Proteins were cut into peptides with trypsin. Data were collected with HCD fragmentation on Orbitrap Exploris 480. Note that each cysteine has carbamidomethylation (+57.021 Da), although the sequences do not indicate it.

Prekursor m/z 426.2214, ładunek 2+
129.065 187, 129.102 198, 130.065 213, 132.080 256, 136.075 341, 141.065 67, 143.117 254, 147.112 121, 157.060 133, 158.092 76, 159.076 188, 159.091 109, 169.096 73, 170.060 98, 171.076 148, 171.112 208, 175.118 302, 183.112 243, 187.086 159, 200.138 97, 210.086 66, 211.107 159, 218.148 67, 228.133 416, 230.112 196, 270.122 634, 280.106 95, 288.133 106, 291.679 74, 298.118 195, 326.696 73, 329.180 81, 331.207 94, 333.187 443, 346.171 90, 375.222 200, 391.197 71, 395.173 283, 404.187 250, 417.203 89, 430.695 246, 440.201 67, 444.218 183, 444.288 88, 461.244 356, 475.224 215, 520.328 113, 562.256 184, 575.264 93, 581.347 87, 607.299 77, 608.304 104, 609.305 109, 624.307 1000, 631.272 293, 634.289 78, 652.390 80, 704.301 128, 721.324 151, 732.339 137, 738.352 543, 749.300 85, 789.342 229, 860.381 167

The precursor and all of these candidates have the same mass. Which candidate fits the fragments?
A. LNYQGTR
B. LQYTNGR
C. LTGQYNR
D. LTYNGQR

Choice A (LNYQGTR).

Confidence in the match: 0.98
Matched peaks: Y immonium = 136.08; y1-17 = 158.09; y1 = 175.12; a2 = 200.14; b2-17 = 211.11; b2 = 228.13; y3 = 333.19; b3 = 391.20; y4-17 = 444.22; y4 = 461.24; y5 = 624.31; y6-17 = 721.32; y6 = 738.35